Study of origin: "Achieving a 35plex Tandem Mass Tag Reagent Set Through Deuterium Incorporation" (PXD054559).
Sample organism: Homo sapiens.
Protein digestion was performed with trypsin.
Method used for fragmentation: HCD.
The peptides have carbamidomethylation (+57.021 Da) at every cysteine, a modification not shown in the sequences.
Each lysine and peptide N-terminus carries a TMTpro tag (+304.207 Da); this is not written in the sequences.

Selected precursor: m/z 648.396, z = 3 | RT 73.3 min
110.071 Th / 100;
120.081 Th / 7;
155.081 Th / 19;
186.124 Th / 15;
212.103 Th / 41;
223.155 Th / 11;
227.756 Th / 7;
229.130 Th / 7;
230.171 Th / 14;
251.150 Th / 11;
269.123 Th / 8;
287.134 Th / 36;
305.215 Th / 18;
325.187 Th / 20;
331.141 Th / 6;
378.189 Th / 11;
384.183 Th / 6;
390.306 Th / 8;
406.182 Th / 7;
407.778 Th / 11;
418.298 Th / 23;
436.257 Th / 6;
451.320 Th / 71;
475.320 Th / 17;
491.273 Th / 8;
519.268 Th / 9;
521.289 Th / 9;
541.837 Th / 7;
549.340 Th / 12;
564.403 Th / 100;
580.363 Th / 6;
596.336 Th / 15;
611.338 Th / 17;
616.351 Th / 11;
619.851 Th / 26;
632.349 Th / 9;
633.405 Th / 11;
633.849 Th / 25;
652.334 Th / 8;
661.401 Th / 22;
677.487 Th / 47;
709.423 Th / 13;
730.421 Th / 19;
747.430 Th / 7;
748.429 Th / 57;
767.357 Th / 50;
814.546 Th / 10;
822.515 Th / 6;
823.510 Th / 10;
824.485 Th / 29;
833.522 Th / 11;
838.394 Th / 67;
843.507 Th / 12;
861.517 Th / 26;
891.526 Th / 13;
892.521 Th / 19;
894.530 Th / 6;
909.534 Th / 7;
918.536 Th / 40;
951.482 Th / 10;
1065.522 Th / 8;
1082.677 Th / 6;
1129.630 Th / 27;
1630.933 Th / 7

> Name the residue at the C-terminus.
That is lysine (K).

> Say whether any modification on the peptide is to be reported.
No, none.

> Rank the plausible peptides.
LGWSIGPNHLIK (very strong, 99%)

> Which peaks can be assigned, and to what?
y1 +K: 451.320
y2 +I: 564.403
y3 +L: 677.487
y4 +H: 814.546
y4^2+: 407.778
y7^2+ +GPN: 541.837
b1 +L: 418.298
b2 +G: 475.320
b3 +W: 661.401
b4 +S: 748.429
b5 +I: 861.517
b6 +G: 918.536
b8 +PN: 1129.630
b9^2+ +H: 633.849
b4-H2O: 730.421
b5-H2O: 843.507
a1: 390.306
a3: 633.405
a5: 833.522
int(GP): 155.081
int(PN): 212.103
int(HL-CO): 223.155
int(HL): 251.150
int(GPN): 269.123
int(GWS): 331.141
int(GPNH): 406.182
immonium H: 110.071
intact tag: 305.215

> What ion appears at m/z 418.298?
That's b1 at m/z 418.298, in other words the first residue (L), charge 1+.

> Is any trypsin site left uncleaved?
The peptide contains none.

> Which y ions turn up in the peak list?
y1, y2, y3, y4 and y7.

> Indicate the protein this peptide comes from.
Kynurenine--oxoglutarate transaminase 3 (KYAT3, Q6YP21), residues 289 to 300.